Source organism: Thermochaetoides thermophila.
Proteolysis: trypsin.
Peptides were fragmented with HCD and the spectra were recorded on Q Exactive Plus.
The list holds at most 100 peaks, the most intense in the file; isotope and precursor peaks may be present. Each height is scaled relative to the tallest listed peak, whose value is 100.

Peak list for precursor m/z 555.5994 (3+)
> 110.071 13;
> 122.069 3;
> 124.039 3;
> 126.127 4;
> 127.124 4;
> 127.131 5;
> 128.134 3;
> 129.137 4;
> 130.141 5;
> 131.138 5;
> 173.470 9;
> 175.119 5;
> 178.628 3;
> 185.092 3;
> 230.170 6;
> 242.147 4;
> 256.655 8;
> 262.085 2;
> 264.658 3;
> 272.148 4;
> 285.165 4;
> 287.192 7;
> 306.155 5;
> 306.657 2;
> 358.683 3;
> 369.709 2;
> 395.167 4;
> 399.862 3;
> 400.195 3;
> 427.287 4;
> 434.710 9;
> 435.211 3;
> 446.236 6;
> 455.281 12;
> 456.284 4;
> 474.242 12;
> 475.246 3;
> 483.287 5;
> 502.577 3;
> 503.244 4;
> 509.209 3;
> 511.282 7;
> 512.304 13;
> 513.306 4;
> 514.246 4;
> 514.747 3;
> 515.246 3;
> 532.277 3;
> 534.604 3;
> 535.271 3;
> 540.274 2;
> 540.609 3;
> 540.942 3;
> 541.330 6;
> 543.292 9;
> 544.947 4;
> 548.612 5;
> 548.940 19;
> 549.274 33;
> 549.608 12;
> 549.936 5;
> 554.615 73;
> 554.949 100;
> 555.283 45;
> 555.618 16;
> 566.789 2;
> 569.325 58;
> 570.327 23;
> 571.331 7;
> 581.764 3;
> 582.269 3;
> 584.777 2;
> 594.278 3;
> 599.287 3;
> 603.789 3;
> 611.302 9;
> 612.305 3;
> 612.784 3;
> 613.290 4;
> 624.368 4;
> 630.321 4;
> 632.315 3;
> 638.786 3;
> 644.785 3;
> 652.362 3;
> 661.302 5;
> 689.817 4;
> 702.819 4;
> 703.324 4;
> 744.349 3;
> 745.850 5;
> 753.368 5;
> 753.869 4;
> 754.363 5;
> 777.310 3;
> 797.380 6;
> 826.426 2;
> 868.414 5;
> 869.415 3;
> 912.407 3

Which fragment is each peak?
175.119 y_1; 474.242 y_4; 611.302 y_5; 306.155 y_5++; 797.380 y_6; 912.407 y_7; 511.282 b_3; 868.414 b_6; 434.710 b_6++; 400.195 y_3-NH3; 594.278 y_5-NH3; 483.287 a_3; 110.071 imm H; 230.170 cleaved tag; 126.127 reporter ion; 127.124 reporter ion; 127.131 reporter ion; 128.134 reporter ion; 129.137 reporter ion; 130.141 reporter ion; 131.138 reporter ion; 306.657 y_5++ isotope; 435.211 b_6++ isotope; 475.246 y_4 isotope; 612.305 y_5 isotope; 869.415 b_6 isotope

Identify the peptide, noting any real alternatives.
[+229.1629]-SGHQNDWHGQNR
Posterior probability: 0.99
Next best: -

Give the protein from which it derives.
ATP-dependent RNA helicase DHH1 (CTHT_0018310, G0S2S5, Chaetomium thermophilum), residues 489 to 500.

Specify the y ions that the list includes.
y1, y4, y5, y6 and y7.